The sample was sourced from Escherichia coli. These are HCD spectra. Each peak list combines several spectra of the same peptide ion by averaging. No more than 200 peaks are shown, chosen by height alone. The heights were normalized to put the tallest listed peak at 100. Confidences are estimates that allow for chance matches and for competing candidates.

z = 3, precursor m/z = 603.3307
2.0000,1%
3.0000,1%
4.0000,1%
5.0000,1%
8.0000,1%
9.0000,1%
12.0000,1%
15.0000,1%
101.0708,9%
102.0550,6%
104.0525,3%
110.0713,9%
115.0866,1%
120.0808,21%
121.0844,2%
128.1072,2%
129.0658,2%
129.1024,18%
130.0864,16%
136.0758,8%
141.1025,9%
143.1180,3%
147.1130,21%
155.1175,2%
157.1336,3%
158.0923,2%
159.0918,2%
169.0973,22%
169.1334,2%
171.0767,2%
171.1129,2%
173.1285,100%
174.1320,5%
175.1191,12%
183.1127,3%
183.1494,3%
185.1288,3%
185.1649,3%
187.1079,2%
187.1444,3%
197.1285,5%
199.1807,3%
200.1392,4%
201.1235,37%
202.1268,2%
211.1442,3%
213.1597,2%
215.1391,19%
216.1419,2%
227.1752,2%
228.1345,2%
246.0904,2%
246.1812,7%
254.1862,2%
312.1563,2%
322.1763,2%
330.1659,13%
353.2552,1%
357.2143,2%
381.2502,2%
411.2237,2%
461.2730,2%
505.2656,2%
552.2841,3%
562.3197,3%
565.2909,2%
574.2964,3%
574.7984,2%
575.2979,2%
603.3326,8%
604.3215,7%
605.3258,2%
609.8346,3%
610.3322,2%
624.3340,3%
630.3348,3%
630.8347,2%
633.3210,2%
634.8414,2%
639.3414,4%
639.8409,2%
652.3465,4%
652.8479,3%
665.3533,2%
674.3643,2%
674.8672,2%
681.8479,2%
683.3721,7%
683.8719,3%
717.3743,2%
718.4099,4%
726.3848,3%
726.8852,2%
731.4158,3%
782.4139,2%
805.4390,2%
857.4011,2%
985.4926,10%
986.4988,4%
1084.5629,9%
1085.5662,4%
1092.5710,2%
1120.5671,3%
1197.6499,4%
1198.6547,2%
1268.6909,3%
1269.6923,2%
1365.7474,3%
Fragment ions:
* 101.0708 = immonium Q
* 102.0550 = immonium E
* 157.1336 = int(AI-28)
* 169.0973 = y1
* 173.1285 = a2
* 174.1320 = a2+i
* 183.1127 = b2-18
* 183.1494 = int(LP-28)
* 185.1288 = int(AI)
* 185.1649 = int(IV-28)
* 187.1079 = int(SV)
* 200.1392 = int(QV-28)
* 201.1235 = b2
* 202.1268 = b2+i
* 211.1442 = int(LP)
* 213.1597 = int(IV)
* 228.1345 = int(QV)
* 312.1563 = b3-18
* 330.1659 = b3
* 381.2502 = int(PAIV)
* 411.2237 = int(ELPA)
* 603.3326 = prec^3
* 634.8414 = y13^2
* 665.3533 = y6-18
* 674.3643 = y14-18^2
* 674.8672 = y14-18^2+i
* 683.3721 = y6
* 985.4926 = y10
* 986.4988 = y10+i
* 1084.5629 = y11
* 1085.5662 = y11+i
* 1197.6499 = y12
* 1198.6547 = y12+i
* 1268.6909 = y13
* 1269.6923 = y13+i
* 1365.7474 = y14
Top hit: SLELPAIVGTGSVTSQVK, carrying a sodium ion in place of a proton (+21.982 Da) at an undetermined site
Certainty: firm, 99%